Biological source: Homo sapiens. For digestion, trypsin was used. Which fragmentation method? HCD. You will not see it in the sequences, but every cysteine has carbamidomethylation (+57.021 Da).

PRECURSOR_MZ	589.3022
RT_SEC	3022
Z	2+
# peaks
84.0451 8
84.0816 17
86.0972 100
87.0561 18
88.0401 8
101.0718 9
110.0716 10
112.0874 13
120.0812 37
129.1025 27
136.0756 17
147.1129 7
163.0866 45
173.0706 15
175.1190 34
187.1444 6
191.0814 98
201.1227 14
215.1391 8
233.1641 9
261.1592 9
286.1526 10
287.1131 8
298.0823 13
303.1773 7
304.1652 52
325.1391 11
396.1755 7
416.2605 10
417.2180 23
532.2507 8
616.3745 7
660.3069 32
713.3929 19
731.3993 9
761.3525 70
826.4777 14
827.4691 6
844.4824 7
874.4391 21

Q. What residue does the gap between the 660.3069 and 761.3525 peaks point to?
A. The residue mass of threonine (T) is 101.0477, which matches the gap of 101.0456.

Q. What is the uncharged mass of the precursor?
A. Evaluating 2 × (m/z − 1.00728) gives 1176.590 Da.

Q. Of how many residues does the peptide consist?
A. Its length is 10 residues.

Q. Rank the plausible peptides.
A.
1) [Carbamyl]-FLITGADQNR (99%)

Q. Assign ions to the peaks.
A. {"y1": 175.1190, "y3": 417.2180, "y4": 532.2507, "y6": 660.3069, "y7": 761.3525, "y8": 874.4391, "b1": 191.0814, "b2": 304.1652, "b2-18": 286.1526, "a1": 163.0866, "internal-IT-28": 187.1444, "internal-IT": 215.1391, "imm Q-17": 84.0451, "imm L/I": 86.0972, "imm N": 87.0561, "imm D": 88.0401, "imm Q": 101.0718, "imm R-17": 112.0874, "imm F": 120.0812}

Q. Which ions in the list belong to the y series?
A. y1, y3, y4, y6, y7 and y8.

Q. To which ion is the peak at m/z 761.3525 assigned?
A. m/z 761.3525 is due to y7, that is, the last 7 residues (TGADQNR), charge 1+.

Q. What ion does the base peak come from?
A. That's imm L/I at m/z 86.0972, in other words the immonium ion of leucine or isoleucine.